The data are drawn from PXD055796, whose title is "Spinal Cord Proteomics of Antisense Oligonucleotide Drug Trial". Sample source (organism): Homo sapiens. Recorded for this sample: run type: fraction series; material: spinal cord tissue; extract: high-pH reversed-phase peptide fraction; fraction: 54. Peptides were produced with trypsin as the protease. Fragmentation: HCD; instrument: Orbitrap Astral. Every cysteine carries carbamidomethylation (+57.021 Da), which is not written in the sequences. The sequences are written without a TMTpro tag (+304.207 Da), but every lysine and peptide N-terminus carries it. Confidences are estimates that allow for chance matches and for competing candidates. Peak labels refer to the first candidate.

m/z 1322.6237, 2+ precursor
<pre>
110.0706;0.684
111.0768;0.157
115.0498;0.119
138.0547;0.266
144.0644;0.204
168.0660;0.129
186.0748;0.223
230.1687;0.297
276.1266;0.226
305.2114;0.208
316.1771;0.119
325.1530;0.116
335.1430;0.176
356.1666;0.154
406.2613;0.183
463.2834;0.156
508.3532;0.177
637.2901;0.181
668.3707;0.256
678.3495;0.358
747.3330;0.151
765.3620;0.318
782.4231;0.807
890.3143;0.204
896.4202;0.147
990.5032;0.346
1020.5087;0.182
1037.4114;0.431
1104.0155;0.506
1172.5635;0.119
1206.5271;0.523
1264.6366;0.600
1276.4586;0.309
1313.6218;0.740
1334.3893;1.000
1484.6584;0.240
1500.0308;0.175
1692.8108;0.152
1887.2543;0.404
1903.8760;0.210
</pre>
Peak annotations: 668.3707 = y(3)+, 782.4231 = y(4)+, 990.5032 = y(6)+, 406.2613 = b(1)+, 463.2834 = b(2)+, 1484.6584 = b(10)+, 1903.8760 = y(14)-NH3+, 1313.6218 = precursor-H2O++, 110.0706 = Imm-H, 305.2114 = intact tag
Candidate peptides:
* TGCTDINECEIGAHNCGK [high]
Mods: only the fixed ones; Formula: C94[13C]14H176N28[15N]4O38S3; Theoretical neutral mass: 2643.2337 Da; Error: -0.3 ppm; Share of listed intensity explained: 32%; Cleavages seen: 6 of 17; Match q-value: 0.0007; Protein: Fibrillin-1 (FBN1, P35555); Organism: Homo sapiens; Neutral mass: 2643.233 Da; Residues the ladder does not order: C3-E10, I11-G12, A13-H14, C16-K18